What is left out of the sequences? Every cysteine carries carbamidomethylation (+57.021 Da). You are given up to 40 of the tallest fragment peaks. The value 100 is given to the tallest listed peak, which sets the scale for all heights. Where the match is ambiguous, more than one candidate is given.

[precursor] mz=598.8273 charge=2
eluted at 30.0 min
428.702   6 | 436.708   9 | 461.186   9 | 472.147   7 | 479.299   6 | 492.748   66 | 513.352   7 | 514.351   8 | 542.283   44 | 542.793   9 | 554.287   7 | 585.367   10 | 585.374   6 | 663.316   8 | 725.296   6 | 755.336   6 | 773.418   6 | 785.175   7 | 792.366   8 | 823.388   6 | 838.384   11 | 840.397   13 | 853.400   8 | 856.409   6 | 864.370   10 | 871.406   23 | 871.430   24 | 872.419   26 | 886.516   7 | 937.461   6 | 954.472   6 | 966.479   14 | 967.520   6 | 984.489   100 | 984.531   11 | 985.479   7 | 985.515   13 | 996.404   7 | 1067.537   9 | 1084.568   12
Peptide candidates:
- LVLY[Phospho]DRPLK	almost certain, 99%
Chemical formula: C53H90N13O16P; Bond coverage: 6 of 8; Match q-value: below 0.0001; Observed mass: 1195.640 Da; Order taken from the database: Y4-D5, L8-K9
Assignments: 472.147 internal-LY[Phospho]D; 492.748 y7^2+; 513.352 y4; 542.283 y8^2+; 840.397 b6; 853.400 y6-H2O; 871.406 y6; 937.461 b7; 966.479 y7-H2O; 984.489 y7

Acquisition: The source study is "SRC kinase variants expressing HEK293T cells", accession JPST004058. The sample originates from Homo sapiens. Recorded for this sample: strain: HEK293T; material: cell lysate; extract: TiO2 phosphopeptide enrichment. Protease used: trypsin.